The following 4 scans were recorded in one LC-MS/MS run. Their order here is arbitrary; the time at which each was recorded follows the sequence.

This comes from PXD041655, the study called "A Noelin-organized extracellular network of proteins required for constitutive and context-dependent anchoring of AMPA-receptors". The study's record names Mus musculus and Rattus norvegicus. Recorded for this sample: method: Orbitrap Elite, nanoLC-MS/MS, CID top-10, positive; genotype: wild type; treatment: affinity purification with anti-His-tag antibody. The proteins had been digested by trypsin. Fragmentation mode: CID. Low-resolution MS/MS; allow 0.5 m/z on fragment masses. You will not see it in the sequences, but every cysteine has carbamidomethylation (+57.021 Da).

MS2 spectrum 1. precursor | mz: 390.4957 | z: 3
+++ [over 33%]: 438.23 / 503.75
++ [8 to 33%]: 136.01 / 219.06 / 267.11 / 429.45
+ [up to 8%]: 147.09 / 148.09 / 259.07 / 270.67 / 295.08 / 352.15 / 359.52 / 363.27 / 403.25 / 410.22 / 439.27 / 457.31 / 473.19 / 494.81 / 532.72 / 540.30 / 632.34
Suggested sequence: YMDGYHNNR (high, 99%)
Interpreted peaks: 136.01 imm. Y; 267.11 a2; 270.67 y4++; 295.08 b2; 403.25 y3; 429.45 y7-H2O++; 438.23 y7++; 494.81 y8-H2O++; 503.75 y8++; 540.30 y4
Recorded at 20.3 min

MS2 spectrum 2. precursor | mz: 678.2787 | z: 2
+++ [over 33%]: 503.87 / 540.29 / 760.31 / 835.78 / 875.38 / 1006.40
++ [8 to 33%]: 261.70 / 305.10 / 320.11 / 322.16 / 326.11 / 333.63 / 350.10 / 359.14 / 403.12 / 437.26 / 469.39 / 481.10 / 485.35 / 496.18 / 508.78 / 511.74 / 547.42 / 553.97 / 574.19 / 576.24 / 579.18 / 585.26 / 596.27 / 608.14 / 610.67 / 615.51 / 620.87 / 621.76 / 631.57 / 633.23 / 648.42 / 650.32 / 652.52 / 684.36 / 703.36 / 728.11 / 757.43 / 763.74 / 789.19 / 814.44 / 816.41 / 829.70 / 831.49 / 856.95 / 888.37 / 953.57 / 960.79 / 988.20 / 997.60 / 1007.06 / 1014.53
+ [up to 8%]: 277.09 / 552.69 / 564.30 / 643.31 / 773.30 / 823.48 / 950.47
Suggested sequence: WYMDGYHNNR (high, 99%)
Interpreted peaks: 322.16 a2; 350.10 b2; 403.12 y3; 481.10 b3; 503.87 y8++; 540.29 y4; 585.26 y9++; 596.27 b4; 703.36 y5; 760.31 y6; 816.41 b6; 875.38 y7; 1006.40 y8
Recorded at 42.0 min

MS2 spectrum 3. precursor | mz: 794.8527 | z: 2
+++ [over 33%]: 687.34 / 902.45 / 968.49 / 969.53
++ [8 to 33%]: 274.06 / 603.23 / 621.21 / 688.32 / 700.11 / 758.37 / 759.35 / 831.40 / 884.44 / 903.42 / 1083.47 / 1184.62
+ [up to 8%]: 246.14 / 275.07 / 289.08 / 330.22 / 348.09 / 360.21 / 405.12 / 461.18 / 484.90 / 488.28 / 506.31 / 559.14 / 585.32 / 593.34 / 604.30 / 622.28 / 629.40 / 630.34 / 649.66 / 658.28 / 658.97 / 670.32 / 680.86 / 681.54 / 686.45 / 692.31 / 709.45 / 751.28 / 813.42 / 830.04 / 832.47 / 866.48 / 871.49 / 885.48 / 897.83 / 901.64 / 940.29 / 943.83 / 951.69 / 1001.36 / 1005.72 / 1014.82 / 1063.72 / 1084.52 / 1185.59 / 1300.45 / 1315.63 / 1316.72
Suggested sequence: SWMTDPLAPEGDNR (high, 99%)
Interpreted peaks: 274.06 b2; 289.08 y2; 405.12 b3; 461.18 y4; 484.90 y9++; 506.31 b4; 603.23 b5-H2O; 604.30 b5-H2O isotope; 621.21 b5; 622.28 b5 isotope; 658.28 y12++; 687.34 y6; 688.32 y6 isotope; 758.37 y7; 759.35 y7 isotope; 813.42 b7-H2O; 831.40 b7; 832.47 b7 isotope; 871.49 y8; 884.44 b8-H2O; 885.48 b8-H2O isotope; 902.45 b8; 903.42 b8 isotope; 968.49 y9; 969.53 y9 isotope; 1083.47 y10; 1084.52 y10 isotope; 1184.62 y11; 1185.59 b11; 1315.63 y12
Recorded at 58.3 min

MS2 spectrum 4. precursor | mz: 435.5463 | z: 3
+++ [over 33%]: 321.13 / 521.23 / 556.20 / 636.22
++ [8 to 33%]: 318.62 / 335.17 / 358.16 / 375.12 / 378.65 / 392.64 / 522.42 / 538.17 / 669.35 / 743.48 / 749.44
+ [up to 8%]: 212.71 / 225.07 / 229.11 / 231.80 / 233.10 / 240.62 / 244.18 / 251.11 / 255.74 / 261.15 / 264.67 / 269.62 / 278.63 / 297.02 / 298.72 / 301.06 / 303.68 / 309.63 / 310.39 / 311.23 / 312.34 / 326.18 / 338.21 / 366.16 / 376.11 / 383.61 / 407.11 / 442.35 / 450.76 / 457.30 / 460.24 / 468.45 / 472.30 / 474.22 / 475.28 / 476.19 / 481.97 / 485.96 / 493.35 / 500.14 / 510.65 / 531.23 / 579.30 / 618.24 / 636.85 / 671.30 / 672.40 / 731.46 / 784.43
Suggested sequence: SHISMLDYNPK (high, 99%)
Interpreted peaks: 225.07 b2; 244.18 y2; 278.63 b5++; 318.62 y5++; 335.17 b6++; 338.21 b3; 358.16 y3; 375.12 y6++; 392.64 b7++; 407.11 b4-H2O; 474.22 b8++; 521.23 y4; 522.42 y4 isotope; 531.23 b9++; 538.17 b5-H2O; 556.20 b5; 636.22 y5; 669.35 b6; 749.44 y6; 784.43 b7
Recorded at 40.5 min